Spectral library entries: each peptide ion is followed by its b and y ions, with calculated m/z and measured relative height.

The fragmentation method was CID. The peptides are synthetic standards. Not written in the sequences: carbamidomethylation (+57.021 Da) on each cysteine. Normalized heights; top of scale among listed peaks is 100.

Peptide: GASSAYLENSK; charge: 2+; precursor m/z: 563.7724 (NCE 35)
1. 216.098, 4 b3
2. 234.145, 6 y2
3. 303.130, 3 b4
4. 348.188, 28 y3
5. 374.167, 27 b5
6. 456.227, 2 y8 2+
7. 477.230, 47 y4
8. 499.743, 52 y9 2+
9. 535.262, 1 y10 2+
10. 537.230, 30 b6
11. 590.314, 45 y5
12. 650.314, 25 b7
13. 753.378, 100 y6
14. 779.357, 17 b8
15. 824.415, 24 y7
16. 893.400, 5 b9
17. 911.447, 11 y8
18. 980.432, 5 b10
19. 998.479, 7 y9

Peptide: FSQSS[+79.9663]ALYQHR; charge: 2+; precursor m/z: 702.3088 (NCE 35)
1. 235.108, 3 b2
2. 312.178, 21 y2
3. 358.696, 10 y5 2+
4. 363.166, 7 b3
5. 394.214, 2 y6 2+
6. 440.236, 54 y3
7. 450.198, 6 b4
8. 477.713, 3 y7 2+
9. 521.229, 7 y8 2+
10. 585.259, 9 y9 2+
11. 603.300, 100 y4
12. 615.253, 7 b10 2+
13. 617.197, 10 b5
14. 628.775, 19 y10 2+
15. 688.234, 6 b6
16. 716.384, 28 y5
17. 787.421, 26 y6
18. 801.318, 2 b7
19. 954.419, 8 y7
20. 964.381, 2 b8
21. 1041.451, 14 y8
22. 1092.440, 6 b9
23. 1169.510, 1 y9
24. 1229.499, 11 b10
25. 1256.542, 2 y10

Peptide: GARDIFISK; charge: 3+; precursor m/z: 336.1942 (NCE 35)
1. 129.066, 6 b2
2. 147.113, 3 y1
3. 174.118, 10 y3 2+
4. 200.601, 6 b4 2+
5. 234.145, 26 y2
6. 247.652, 46 y4 2+
7. 257.143, 32 b5 2+
8. 285.167, 3 b3
9. 304.194, 3 y5 2+
10. 330.677, 1 b6 2+
11. 347.229, 100 y3
12. 387.219, 14 b7 2+
13. 400.194, 12 b4
14. 430.735, 1 b8 2+
15. 439.758, 10 y7 2+
16. 494.297, 40 y4
17. 513.278, 28 b5
18. 660.346, 10 b6

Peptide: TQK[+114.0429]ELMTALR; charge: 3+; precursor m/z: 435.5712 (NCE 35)
1. 175.119, 3 y1
2. 230.114, 31 b2
3. 236.629, 2 b3 2+
4. 288.203, 18 y2
5. 296.168, 12 y5 2+
6. 301.151, 8 b4 2+
7. 352.710, 6 y6 2+
8. 357.693, 80 b5 2+
9. 359.240, 33 y3
10. 417.231, 13 y7 2+
11. 423.213, 67 b6 2+
12. 460.288, 100 y4
13. 472.251, 5 b3
14. 473.737, 13 b7 2+
15. 509.255, 4 b8 2+
16. 538.300, 42 y8 2+
17. 565.797, 2 b9 2+
18. 591.328, 26 y5
19. 601.294, 13 b4
20. 602.329, 6 y9 2+
21. 704.412, 2 y6
22. 714.378, 16 b5
23. 845.419, 5 b6